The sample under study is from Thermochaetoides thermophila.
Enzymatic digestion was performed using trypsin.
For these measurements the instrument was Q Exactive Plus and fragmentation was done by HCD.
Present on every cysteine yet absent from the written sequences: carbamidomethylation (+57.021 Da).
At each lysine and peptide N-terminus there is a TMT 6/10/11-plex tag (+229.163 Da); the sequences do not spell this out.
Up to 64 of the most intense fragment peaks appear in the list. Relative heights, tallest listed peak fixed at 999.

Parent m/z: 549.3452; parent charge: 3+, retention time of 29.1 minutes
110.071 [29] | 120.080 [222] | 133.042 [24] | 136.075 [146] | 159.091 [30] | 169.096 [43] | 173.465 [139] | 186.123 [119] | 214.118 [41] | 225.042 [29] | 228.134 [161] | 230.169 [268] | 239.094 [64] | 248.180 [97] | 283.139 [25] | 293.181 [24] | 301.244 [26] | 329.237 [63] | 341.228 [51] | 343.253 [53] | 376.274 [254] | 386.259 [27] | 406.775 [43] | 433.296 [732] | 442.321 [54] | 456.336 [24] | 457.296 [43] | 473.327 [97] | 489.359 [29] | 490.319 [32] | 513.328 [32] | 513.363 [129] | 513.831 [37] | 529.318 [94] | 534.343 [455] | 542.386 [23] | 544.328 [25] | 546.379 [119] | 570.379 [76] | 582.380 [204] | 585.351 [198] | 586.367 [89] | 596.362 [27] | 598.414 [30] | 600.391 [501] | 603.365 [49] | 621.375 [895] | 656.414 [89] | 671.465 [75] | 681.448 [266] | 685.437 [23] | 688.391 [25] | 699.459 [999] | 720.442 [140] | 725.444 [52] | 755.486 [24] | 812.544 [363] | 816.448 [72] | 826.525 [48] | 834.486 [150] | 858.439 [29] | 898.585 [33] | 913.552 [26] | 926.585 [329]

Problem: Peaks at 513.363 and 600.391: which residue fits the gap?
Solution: The residue mass of serine (S) is 87.032, which matches the gap of 87.028.

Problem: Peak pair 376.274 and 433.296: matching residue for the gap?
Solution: The peaks are 57.022 apart, matching glycine (G) with residue mass 57.021.

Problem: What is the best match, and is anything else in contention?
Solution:
* VLASVINVSTGK: very strong

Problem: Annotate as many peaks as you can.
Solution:
| m/z | ion |
|---|---|
| 376.274 | y1 |
| 433.296 | y2 |
| 534.343 | y3 |
| 621.375 | y4 |
| 720.442 | y5 |
| 834.486 | y6 |
| 329.237 | b1 |
| 442.321 | b2 |
| 513.363 | b3 |
| 600.391 | b4 |
| 699.459 | b5 |
| 812.544 | b6 |
| 926.585 | b7 |
| 603.365 | y4-H2O |
| 582.380 | b4-H2O |
| 681.448 | b5-H2O |
| 301.244 | a1 |
| 671.465 | a5 |
| 898.585 | a7 |
| 186.123 | int. NV-CO |
| 214.118 | int. NV |
| 228.134 | int. IN |
| 230.169 | intact tag |

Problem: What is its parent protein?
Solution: 3-hydroxyisobutyrate dehydrogenase (CTHT_0036890, G0S7M8, Chaetomium thermophilum), residues 242 to 253.